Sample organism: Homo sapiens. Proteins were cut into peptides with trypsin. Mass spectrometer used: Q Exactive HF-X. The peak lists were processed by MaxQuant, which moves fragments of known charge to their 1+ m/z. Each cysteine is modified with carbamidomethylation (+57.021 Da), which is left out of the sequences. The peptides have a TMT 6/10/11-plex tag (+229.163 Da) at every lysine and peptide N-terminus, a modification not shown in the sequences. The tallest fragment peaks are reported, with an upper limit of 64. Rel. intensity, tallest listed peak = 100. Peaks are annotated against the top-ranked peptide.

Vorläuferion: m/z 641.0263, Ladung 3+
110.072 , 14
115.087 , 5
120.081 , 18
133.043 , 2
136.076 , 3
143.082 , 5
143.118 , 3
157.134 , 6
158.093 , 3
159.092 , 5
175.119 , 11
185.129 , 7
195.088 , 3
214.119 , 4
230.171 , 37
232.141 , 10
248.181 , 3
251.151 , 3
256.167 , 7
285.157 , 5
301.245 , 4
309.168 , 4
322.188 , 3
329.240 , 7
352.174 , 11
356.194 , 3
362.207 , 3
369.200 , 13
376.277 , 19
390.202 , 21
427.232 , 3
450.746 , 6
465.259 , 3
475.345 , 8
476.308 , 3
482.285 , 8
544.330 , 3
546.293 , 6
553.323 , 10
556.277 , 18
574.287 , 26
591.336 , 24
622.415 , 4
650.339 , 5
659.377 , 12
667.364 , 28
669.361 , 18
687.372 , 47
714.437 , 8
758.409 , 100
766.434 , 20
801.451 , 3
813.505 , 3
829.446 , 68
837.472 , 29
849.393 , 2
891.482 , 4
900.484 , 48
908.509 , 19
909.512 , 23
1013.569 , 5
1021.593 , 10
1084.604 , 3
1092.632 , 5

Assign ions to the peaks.
  175.119 y1
  232.141 y2
  369.200 y3
  482.285 y4
  553.323 y5
  667.364 y6
  766.434 y7
  837.472 y8
  908.509 y9
  1021.593 y10
  1092.632 y11
  390.202 b1
  574.287 b3
  687.372 b4
  758.409 b5
  829.446 b6
  900.484 b7
  1013.569 b8
  1084.604 b9
  158.093 y1-NH3
  352.174 y3-NH3
  465.259 y4-NH3
  650.339 y6-NH3
  891.482 y9-NH3
  556.277 b3-H2O
  669.361 b4-H2O
  362.207 a1
  546.293 a3
  659.377 a4
  801.451 a6
  115.087 internal-AA-CO
  143.082 internal-AA
  157.134 internal-IA-CO
  185.129 internal-IA
  195.088 internal-HG
  214.119 internal-VN
  251.151 internal-LH
  256.167 internal-IAA
  285.157 internal-AVN
  322.188 internal-ALH
  356.194 internal-AAVN
  110.072 immonium H
  133.043 immonium C(cam)
  230.171 intact tag

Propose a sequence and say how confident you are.
* CPSIAAAIAAVNALHGR: 99%

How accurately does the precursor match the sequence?
Since the calculated m/z is 641.0262, the error works out to +0.2 ppm.

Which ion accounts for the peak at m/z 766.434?
At m/z 766.434 the ion is y7, which denotes the last 7 residues (VNALHGR), charge 1+.